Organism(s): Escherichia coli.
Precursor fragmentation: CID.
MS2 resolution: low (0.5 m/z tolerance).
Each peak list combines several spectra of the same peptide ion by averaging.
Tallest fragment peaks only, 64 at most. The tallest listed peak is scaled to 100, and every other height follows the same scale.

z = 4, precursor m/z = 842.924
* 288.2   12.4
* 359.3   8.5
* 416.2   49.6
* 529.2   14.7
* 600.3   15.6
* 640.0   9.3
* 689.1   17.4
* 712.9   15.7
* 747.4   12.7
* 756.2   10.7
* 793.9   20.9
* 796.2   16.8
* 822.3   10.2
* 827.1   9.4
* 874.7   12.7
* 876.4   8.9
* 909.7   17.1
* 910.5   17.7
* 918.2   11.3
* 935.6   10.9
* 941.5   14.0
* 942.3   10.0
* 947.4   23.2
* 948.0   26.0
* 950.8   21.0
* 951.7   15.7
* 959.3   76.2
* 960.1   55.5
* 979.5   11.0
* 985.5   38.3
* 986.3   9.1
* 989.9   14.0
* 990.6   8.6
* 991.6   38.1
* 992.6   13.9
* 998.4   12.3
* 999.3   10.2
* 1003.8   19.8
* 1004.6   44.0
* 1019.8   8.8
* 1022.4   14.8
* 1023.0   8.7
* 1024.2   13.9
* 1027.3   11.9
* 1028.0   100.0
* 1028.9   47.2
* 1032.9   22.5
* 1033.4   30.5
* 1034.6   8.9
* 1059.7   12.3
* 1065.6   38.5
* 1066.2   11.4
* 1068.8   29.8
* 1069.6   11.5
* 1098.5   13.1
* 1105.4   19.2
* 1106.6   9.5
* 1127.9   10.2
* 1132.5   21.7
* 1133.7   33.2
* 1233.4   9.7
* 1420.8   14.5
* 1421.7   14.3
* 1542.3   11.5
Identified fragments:
288.2: y2
359.3: y3
416.2: y4
529.2: y5
600.3: y6
747.4: y7
876.4: y8
991.6: y9
1105.4: y10
1233.4: y11
874.7: b16(2+)
959.3: b18(2+)
1033.4: b19(2+)
1068.8: b20(2+)
1132.5: b21(2+)
1420.8: b26(2+)
756.2: b7-NH3
1024.2: b19-H2O(2+)
1059.7: b20-H2O(2+)
992.6: y9 isotope
1106.6: y10 isotope
ID: GLNVM(ox)QNLLTAHPDVQAVFAQNDEM(ox)ALGALR, 99%
Modified residues: oxidation on M5 and oxidation on M25
Chemical formula: C144H234N42O47S2
Monoisotopic mass: 3367.6653 Da
Explained intensity: 34%
Backbone bonds with an ion: 13 of 30
Protein: Ribose import binding protein RbsB (rbsB, P02925)
Residues: 194-224
Residues whose order the peaks leave open: G1-Q16, A17-V18, L30-R31